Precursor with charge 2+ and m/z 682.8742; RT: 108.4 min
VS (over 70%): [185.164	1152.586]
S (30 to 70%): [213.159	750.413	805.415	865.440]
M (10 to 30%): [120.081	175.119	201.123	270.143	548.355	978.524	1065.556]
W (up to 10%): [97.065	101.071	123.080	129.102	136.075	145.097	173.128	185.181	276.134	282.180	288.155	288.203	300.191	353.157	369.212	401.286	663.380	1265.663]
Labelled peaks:
- imm F, 120.081
- int. LS-CO, 173.128
- y_1, 175.119
- a_2, 185.164
- int. LS, 201.123
- b_2, 213.159
- int. LSS-H2O, 270.143
- b_3-H2O, 282.180
- int. LSS, 288.155
- y_2, 288.203
- b_3, 300.191
- b_4-H2O, 369.212
- y_3, 401.286
- y_4, 548.355
- y_5, 663.380
- y_6, 750.413
- y_7, 865.440
- y_8, 978.524
- y_9, 1065.556
- y_10, 1152.586
- y_11, 1265.663
Match: VLSSLDSDFIIR (prob. 0.99)
PTMs: none; Chemical formula: C61H101N15O20; Theoretical neutral mass: 1363.7347 Da; Precursor mass error: -0.6 ppm; Neutral mass: 1363.734 Da; Order taken from the database: none

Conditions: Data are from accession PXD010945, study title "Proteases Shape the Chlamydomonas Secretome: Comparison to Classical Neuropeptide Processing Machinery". The biological material was derived from Chlamydomonas reinhardtii. Experimental condition: material: soluble secretome of mating gametes; extract: SDS-PAGE gel slice, tryptic digest. Peptides were produced with trypsin as the protease. The instrument in this experiment was Orbitrap Fusion.